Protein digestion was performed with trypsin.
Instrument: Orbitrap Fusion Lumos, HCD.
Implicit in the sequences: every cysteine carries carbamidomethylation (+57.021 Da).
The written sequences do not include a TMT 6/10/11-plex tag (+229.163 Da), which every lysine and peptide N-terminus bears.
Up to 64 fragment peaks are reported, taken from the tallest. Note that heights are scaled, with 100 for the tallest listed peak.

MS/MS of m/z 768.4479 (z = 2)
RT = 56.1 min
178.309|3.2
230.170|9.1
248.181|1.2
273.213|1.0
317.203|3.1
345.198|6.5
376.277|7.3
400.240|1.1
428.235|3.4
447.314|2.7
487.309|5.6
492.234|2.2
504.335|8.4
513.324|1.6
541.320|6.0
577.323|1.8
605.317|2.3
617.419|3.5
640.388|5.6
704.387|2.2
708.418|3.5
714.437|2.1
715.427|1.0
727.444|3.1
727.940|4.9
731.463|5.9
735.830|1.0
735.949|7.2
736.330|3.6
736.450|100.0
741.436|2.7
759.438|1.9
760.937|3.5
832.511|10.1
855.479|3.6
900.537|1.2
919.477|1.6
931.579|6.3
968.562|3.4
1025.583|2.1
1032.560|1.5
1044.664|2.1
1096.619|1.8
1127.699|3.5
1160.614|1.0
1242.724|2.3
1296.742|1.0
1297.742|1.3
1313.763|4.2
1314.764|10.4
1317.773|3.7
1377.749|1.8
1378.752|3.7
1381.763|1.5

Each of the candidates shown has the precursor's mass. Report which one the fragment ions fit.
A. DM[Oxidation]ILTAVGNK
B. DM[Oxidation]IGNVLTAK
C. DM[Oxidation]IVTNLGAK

Option C: DM[Oxidation]IVTNLGAK.

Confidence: 99%
Peak identities:
736.450 p-CH4SO^2
832.511 y6
230.170 cleaved tag
504.335 y3
376.277 y1
345.198 b1
931.579 y7
541.320 b3-CH4SO
731.463 y5
640.388 b4-CH4SO
487.309 y3-NH3
855.479 b6-CH4SO
1127.699 y9-CH4SO
617.419 y4
428.235 b2-CH4SO
968.562 b7-CH4SO
317.203 a1
447.314 y2
741.436 b5-CH4SO
605.317 b3
704.387 b4
492.234 b2
1044.664 y8
714.437 y5-NH3
1025.583 b8-CH4SO
759.438 p-H2O^2
1096.619 b9-CH4SO
577.323 a3
919.477 b6
1032.560 b7
1160.614 b9